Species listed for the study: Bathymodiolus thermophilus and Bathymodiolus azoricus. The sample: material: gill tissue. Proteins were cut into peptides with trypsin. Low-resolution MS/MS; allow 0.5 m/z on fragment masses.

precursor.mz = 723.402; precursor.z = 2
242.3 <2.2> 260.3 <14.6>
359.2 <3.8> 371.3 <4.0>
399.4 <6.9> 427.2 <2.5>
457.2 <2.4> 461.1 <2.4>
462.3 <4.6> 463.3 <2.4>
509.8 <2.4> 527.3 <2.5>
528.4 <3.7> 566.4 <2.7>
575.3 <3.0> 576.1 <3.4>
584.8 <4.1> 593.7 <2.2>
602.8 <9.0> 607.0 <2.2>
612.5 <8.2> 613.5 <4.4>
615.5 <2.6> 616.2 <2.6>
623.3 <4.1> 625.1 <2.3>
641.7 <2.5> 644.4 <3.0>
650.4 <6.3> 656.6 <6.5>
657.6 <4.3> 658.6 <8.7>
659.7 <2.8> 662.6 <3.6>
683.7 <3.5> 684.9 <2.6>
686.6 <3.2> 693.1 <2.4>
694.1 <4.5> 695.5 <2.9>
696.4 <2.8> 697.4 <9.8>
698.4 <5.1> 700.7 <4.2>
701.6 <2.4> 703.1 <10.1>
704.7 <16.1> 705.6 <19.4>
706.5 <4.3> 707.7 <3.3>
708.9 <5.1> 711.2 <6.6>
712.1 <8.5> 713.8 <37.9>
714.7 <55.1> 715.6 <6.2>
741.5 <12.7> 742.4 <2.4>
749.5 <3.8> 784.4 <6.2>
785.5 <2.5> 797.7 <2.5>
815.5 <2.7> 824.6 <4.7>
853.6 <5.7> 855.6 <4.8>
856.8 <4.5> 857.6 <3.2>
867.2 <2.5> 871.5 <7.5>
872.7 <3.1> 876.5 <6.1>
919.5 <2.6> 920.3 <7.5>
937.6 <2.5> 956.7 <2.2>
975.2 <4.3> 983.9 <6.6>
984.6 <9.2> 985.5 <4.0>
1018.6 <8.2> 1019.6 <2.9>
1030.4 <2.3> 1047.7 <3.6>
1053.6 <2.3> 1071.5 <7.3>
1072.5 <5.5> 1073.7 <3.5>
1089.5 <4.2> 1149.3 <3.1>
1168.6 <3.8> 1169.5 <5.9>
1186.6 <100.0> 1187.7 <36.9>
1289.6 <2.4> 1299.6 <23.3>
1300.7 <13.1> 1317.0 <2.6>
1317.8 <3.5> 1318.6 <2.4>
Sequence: RIEQGLSSISDLK (very high, 99%)
Modifications: none | Molecular formula: C61H108N18O22 | Share of listed intensity explained: 51% | Bond coverage: 9 of 12 | Residues whose order the peaks leave open: R1-E3, G5-L6
What each peak is:
260.3 y2
371.3 a3
399.4 b3
462.3 y4
527.3 b4
566.4 b5-H2O
575.3 y5
644.4 y6-H2O
662.6 y6
697.4 b6
698.4 b6 13C
714.7 prec-H2O(2+)
749.5 y7
784.4 b7
785.5 b7 13C
853.6 b8-H2O
871.5 b8
872.7 b8 13C
919.5 y9
984.6 b9
985.5 b9 13C
1047.7 y10
1053.6 b10-H2O
1071.5 b10
1072.5 b10 13C
1168.6 b11-H2O
1169.5 b11-NH3
1186.6 b11
1187.7 b11 13C
1299.6 b12
1300.7 b12 13C